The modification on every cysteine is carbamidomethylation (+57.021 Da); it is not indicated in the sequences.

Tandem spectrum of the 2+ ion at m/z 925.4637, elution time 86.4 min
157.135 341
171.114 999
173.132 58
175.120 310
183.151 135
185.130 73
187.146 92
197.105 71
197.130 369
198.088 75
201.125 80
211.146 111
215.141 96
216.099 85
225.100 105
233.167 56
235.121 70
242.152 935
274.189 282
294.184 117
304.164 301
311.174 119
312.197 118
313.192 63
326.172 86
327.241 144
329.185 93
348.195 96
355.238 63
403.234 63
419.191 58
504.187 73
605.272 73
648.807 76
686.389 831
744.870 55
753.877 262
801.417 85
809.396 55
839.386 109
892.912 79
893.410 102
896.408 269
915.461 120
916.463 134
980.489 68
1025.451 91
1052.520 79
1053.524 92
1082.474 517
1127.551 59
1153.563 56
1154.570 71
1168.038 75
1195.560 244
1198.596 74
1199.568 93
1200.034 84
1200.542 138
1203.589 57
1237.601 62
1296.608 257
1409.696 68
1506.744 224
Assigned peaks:
* 175.12 = y1
* 304.16 = y2
* 419.19 = y3
* 605.27 = y4
* 839.39 = y6
* 896.41 = y7
* 1025.45 = y8
* 1082.47 = y9
* 1195.56 = y10
* 1296.61 = y11
* 648.81 = y11(2+)
* 1409.70 = y12
* 1506.74 = y13
* 753.88 = y13(2+)
* 215.14 = b2
* 744.87 = y13-H2O(2+)
* 809.40 = y14-H2O(2+)
* 197.13 = b2-H2O
* 326.17 = b3-H2O
* 187.15 = a2
* 916.46 = precursor-H2O(2+)
* 294.18 = int(PLT-H2O)
* 312.20 = int(PLT)
Putative peptide: ITEPLTLGEGPHWDER (99%)
Elemental formula: C82H124N22O27 | Calculated mass: 1848.9006 Da | Explained intensity: 38% | Bond coverage: 13 of 15 | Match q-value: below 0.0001 | Source protein: Regucalcin (101745878, A0A8R2APY2) | Position in protein: 8-23 | Observed mass: 1848.913 Da | Order taken from the database: I1-T2, P11-H12

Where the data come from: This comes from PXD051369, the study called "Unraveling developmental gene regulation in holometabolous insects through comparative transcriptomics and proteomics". The sample was prepared from Bombyx mori. Sample details: material: whole animal; time: egg, freshly laid (white); stage: egg. enzyme=trypsin. Instrument and fragmentation method: Orbitrap Exploris 480, HCD.